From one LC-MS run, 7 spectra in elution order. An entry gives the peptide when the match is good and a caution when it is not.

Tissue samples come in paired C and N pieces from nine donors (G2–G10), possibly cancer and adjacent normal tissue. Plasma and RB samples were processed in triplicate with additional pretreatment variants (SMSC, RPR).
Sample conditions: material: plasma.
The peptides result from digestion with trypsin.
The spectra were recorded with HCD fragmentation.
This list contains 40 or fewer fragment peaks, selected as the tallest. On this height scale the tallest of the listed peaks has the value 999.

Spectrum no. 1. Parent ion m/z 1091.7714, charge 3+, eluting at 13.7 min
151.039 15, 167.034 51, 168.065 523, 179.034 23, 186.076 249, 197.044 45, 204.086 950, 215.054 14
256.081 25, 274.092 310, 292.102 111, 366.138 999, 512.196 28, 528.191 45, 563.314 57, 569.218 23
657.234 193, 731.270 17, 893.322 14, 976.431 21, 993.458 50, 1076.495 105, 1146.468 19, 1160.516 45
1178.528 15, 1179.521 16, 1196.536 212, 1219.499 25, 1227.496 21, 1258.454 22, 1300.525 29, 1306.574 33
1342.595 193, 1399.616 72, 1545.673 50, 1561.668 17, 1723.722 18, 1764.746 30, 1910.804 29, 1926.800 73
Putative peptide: unidentified

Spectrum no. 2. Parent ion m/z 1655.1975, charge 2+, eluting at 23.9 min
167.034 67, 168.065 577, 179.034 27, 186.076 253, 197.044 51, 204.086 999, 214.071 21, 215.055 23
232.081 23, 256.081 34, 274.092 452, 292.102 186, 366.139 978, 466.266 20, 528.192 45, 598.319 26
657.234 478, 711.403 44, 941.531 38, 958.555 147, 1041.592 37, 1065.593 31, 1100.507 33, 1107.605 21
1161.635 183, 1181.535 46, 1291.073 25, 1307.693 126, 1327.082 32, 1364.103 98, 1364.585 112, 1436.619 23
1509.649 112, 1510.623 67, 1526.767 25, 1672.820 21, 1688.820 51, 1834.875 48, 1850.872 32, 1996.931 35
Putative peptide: TPLTAN[+2350.8304]ITK (good, 90%)
Error: +0.2 ppm; Share of listed intensity explained: 82%
Peak annotations:
167.034 67 [none], 168.065 577 [HexNAc-2H2O oxonium], 179.034 27 [none], 186.076 253 [HexNAc-H2O oxonium], 197.044 51 [none], 204.086 999 [HexNAc oxonium], 214.071 21 [none], 215.055 23 [none]
232.081 23 [none], 256.081 34 [none], 274.092 452 [NeuAc-H2O oxonium], 292.102 186 [NeuAc oxonium], 366.139 978 [HexHexNAc oxonium], 466.266 20 [b5-H2O], 528.192 45 [Hex2HexNAc oxonium], 598.319 26 [b6]
657.234 478 [HexHexNAcNeuAc oxonium], 711.403 44 [b7], 941.531 38 [none], 958.555 147 [Y0], 1041.592 37 [none], 1065.593 31 [none], 1100.507 33 [none], 1107.605 21 [none]
1161.635 183 [Y1], 1181.535 46 [none], 1291.073 25 [none], 1307.693 126 [Y1+Fuc], 1327.082 32 [none], 1364.103 98 [none], 1364.585 112 [none], 1436.619 23 [none]
1509.649 112 [none], 1510.623 67 [none], 1526.767 25 [Y3], 1672.820 21 [none], 1688.820 51 [Y4], 1834.875 48 [none], 1850.872 32 [Y5], 1996.931 35 [none]

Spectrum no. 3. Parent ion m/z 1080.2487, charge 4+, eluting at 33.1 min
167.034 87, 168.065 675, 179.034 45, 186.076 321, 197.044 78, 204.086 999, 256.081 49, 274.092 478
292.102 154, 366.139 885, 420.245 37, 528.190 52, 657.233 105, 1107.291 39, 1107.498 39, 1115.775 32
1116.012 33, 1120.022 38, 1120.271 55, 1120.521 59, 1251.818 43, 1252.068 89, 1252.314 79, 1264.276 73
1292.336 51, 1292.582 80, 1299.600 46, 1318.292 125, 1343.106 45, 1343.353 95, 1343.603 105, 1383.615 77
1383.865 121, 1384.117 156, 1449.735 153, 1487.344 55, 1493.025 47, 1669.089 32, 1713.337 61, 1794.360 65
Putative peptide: no confident match

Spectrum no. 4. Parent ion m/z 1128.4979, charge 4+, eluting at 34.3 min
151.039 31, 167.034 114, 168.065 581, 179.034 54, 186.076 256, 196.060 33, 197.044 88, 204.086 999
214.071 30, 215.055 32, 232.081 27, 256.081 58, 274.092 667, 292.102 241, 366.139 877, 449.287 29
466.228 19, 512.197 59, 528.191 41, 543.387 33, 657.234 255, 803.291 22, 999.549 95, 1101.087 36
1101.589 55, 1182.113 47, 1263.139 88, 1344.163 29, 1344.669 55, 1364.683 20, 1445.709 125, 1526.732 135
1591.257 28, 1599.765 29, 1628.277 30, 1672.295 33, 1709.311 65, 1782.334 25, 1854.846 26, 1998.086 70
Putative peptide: no peptide assigned

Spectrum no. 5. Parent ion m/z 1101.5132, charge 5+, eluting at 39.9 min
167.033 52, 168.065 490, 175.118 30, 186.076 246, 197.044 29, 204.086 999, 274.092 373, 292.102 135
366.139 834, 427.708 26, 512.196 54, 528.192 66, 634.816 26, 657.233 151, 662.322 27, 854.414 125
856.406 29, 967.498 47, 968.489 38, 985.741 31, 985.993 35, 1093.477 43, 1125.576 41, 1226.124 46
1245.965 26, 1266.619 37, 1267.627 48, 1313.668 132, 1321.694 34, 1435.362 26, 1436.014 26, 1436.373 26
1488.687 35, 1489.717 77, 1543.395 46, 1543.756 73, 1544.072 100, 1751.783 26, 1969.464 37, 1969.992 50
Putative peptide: no peptide assigned

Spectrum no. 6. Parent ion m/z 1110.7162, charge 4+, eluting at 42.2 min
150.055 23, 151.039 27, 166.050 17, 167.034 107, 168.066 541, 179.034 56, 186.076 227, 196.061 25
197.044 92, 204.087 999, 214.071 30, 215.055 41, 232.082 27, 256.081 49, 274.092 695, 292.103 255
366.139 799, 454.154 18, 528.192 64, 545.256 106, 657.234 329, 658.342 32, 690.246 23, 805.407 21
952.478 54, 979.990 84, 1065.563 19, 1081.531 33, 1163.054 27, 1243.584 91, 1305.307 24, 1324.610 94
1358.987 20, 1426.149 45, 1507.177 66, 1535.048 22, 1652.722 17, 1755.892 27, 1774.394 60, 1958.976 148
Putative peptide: YLGNATAIFFLPDEGK, glycosylated (about 2684 Da of glycan, composition uncertain) (good, 90%)
Peak annotations:
150.055 23 [none], 151.039 27 [none], 166.050 17 [none], 167.034 107 [none], 168.066 541 [HexNAc-2H2O oxonium], 179.034 56 [none], 186.076 227 [HexNAc-H2O oxonium], 196.061 25 [none]
197.044 92 [none], 204.087 999 [HexNAc oxonium], 214.071 30 [none], 215.055 41 [none], 232.082 27 [none], 256.081 49 [none], 274.092 695 [NeuAc-H2O oxonium], 292.103 255 [NeuAc oxonium]
366.139 799 [HexHexNAc oxonium], 454.154 18 [none], 528.192 64 [Hex2HexNAc oxonium], 545.256 106 [y5], 657.234 329 [HexHexNAcNeuAc oxonium], 658.342 32 [y6], 690.246 23 [none], 805.407 21 [y7]
952.478 54 [y8], 979.990 84 [Y1 2+], 1065.563 19 [y9], 1081.531 33 [b10-NH3], 1163.054 27 [none], 1243.584 91 [Y4 2+], 1305.307 24 [none], 1324.610 94 [Y5 2+]
1358.987 20 [none], 1426.149 45 [none], 1507.177 66 [none], 1535.048 22 [none], 1652.722 17 [none], 1755.892 27 [Y0], 1774.394 60 [none], 1958.976 148 [Y1]

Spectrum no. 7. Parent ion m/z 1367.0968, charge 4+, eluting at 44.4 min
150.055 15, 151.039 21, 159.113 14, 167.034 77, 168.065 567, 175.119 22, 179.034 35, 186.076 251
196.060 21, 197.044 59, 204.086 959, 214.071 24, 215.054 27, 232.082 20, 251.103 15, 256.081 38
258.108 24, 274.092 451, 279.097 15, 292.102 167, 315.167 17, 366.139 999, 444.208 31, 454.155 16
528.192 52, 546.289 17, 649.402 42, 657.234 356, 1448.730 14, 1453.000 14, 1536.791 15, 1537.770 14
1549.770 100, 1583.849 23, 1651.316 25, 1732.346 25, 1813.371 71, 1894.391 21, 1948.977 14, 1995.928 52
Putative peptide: unassigned